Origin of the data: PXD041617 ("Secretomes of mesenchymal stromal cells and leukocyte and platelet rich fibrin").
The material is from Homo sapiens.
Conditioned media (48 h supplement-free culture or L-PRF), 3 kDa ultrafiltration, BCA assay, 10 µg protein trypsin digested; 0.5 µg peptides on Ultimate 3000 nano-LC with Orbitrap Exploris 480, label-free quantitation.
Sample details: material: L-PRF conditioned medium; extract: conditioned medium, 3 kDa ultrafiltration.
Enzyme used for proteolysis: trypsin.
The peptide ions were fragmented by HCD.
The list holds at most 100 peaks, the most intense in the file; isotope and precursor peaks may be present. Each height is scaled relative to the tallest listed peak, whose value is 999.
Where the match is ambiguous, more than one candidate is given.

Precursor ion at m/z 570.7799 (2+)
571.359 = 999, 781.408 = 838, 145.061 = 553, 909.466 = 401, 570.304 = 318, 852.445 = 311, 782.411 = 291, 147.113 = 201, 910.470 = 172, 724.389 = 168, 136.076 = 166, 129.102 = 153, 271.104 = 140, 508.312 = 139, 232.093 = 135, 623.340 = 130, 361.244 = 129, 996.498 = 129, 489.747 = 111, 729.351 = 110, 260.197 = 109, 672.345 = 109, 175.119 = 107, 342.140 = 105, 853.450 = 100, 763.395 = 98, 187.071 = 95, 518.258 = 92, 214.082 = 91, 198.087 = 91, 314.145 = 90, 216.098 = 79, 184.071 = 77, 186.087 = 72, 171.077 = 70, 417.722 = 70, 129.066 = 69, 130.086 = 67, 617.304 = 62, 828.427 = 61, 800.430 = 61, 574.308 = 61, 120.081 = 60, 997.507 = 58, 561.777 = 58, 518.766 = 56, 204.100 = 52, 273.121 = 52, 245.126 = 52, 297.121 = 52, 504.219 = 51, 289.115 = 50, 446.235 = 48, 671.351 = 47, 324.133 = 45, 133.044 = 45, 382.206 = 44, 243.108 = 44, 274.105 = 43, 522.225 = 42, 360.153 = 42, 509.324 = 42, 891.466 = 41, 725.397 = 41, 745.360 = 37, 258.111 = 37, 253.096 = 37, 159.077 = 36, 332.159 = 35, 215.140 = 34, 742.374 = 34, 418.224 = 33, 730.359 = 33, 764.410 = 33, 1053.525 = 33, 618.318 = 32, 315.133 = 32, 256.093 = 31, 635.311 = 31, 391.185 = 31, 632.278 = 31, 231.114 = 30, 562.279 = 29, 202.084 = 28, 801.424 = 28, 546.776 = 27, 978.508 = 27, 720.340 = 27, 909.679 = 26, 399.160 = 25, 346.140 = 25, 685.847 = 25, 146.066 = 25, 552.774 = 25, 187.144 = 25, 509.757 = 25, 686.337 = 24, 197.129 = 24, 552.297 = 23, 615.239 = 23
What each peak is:
* 781.41 = y(7)
* 145.06 = b(2)
* 909.47 = y(9)
* 852.45 = y(8)
* 782.41 = y(7)+i
* 147.11 = y(1)
* 910.47 = y(9)+i
* 724.39 = y(6)
* 129.10 = y(1)-H2O
* 271.10 = b(4)-H2O
* 508.31 = y(4)
* 232.09 = b(3)
* 623.34 = y(5)
* 361.24 = y(3)
* 996.50 = y(10)
* 489.75 = y(10)-H2O^2
* 260.20 = y(2)
* 342.14 = b(5)-H2O
* 853.45 = y(8)+i
* 763.40 = y(7)-H2O
* 518.26 = y(11)-H2O^2
* 214.08 = b(3)-H2O
* 198.09 = internal SGA-H2O
* 216.10 = internal SGA
* 184.07 = internal GSG-H2O
* 186.09 = internal GAG
* 417.72 = y(8)-H2O^2
* 129.07 = internal GA
* 130.09 = y(1)-NH3
* 120.08 = Imm-F
* 997.51 = y(10)+i
* 561.78 = prec-H2O^2
* 204.10 = a(3)
* 273.12 = internal GSGA
* 289.12 = b(4)
* 446.24 = y(9)-H2O^2
* 382.21 = y(7)-H2O^2
* 274.11 = internal GTD
* 360.15 = b(5)
* 725.40 = y(6)+i
* 159.08 = internal GT
* 215.14 = internal TL
* 418.22 = y(8)-H2O^2+i
* 1053.53 = y(11)
* 256.09 = internal GTD-H2O
* 562.28 = prec-H2O^2+i
* 202.08 = internal GSG
* 399.16 = b(6)-H2O
* 146.07 = b(2)+i
* 187.14 = internal TL-CO
* 197.13 = internal TL-H2O
* 615.24 = b(8)-H2O
Proposed peptide: SGSGAGTDFTLK (99%)
Mods: none
Formula: C48H77N13O19
Calculated mass: 1139.5459 Da
Mass error: -0.5 ppm
Share of listed intensity explained: 63%
Backbone bonds with an ion: 11 of 11
Specificity: one end was not made by the enzyme
Order not shown by the fragments: none